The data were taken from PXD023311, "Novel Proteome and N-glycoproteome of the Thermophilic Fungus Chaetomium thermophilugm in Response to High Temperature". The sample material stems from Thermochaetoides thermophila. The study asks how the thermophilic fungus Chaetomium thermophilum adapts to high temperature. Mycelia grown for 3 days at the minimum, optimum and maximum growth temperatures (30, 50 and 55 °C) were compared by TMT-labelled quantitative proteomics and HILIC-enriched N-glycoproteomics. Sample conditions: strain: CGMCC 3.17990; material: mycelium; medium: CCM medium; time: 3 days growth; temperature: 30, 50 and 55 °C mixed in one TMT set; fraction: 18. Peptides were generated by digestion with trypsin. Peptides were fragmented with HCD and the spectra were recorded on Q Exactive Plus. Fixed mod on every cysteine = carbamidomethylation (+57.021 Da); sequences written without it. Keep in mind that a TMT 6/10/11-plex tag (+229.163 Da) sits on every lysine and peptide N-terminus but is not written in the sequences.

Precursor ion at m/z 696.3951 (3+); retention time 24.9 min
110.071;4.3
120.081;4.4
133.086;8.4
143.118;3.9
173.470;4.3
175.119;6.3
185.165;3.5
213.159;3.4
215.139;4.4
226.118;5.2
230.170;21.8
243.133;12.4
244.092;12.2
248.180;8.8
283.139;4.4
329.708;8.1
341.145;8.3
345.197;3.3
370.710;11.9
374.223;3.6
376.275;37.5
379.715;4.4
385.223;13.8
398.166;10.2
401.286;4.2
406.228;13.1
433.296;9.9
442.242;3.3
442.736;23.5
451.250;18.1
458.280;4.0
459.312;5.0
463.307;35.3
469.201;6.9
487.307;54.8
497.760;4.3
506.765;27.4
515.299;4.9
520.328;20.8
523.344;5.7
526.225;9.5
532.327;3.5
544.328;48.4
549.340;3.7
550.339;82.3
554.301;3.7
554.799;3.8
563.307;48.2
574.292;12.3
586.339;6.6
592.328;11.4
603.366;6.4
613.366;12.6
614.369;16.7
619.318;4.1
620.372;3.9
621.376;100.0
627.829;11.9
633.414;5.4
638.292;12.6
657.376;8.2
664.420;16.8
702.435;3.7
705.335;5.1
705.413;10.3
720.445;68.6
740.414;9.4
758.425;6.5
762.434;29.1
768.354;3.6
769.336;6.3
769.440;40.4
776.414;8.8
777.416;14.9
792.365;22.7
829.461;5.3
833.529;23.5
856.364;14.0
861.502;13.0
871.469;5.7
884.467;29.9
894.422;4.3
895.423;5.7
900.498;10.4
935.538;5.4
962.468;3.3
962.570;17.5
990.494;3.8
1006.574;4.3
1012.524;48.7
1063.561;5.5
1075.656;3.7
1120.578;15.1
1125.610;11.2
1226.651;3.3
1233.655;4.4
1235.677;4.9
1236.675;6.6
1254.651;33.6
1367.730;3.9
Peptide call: SGIGPQDQLEIVASSK
Conf.: 99%
Elemental formula: C85[13C]8H157N21[15N]2O30
Calculated mass: 2086.1676 Da
Cleavages seen: 13 of 15
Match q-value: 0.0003
Organism: Chaetomium thermophilum
Neutral mass: 2086.163 Da
Order not shown by the fragments: S1-G2, P5-Q6
What each peak is:
185.165	internal-IV-CO
213.159	internal-IV
215.139	internal-LE-CO
226.118	internal-PQ
230.170	intact tag
243.133	internal-LE
244.092	internal-QD
283.139	internal-GPQ
341.145	internal-PQD
374.223	b2
376.275	y1
398.166	internal-GPQD
459.312	a3
463.307	y2
469.201	internal-PQDQ
487.307	b3
532.327	y3-H2O
544.328	b4
550.339	y3
603.366	y4-H2O
621.376	y4
702.435	y5-H2O
720.445	y5
769.440	b6
833.529	y6
884.467	b7
962.570	y7
1012.524	b8
1075.656	y8
1125.610	b9
1226.651	a10
1254.651	b10
1367.730	b11